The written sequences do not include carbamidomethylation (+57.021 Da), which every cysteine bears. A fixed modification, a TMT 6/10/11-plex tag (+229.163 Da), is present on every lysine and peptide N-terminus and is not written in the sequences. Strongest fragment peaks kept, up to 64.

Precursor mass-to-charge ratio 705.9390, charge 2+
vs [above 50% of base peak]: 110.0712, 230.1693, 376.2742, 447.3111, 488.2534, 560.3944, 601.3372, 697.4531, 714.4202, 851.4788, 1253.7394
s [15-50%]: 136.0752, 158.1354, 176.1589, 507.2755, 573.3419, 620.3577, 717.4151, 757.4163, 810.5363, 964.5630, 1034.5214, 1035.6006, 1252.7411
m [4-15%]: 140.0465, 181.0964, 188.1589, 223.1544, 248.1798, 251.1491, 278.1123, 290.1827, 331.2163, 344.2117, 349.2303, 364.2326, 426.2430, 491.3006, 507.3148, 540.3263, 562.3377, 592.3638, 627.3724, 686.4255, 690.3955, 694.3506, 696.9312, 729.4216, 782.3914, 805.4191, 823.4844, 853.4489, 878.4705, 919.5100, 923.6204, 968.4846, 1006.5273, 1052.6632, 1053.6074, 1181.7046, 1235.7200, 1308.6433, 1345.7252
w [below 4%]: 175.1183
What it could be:
#1 EELIHLAK, very high, 99%
Mods: only the fixed ones | Calculated mass: 1409.8648 Da | Mass error: -1.0 ppm | Bonds covered: 7 of 7 | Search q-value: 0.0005 | Protein: 14-3-3 domain-containing protein (NEMVEDRAFT_v1g165473, A7S252) | Position in protein: 12-19 | Species: Nematostella vectensis | Observed mass: 1409.863 Da | Residues the ladder does not order: none
Matched peaks:
m/z 110.07: imm(H)
m/z 223.15: IH-CO internal
m/z 230.17: whole tag
m/z 251.15: IH internal
m/z 331.22: a1
m/z 349.23: y4++
m/z 364.23: LIH internal
m/z 376.27: y1
m/z 426.24: b5++
m/z 447.31: y2
m/z 488.25: b2
m/z 560.39: y3
m/z 573.34: a3
m/z 601.34: b3
m/z 686.43: a4
m/z 696.93: p-H2O++
m/z 697.45: y4
m/z 714.42: b4
m/z 810.54: y5
m/z 823.48: a5
m/z 851.48: b5
m/z 923.62: y6
m/z 964.56: b6
m/z 1035.60: b7
m/z 1052.66: y7

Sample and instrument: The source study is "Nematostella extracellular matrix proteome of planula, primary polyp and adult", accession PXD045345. Sample from Nematostella vectensis. The sample: material: decellularized mesoglea (extracellular matrix). Digest: trypsin. Instrument | Q Exactive.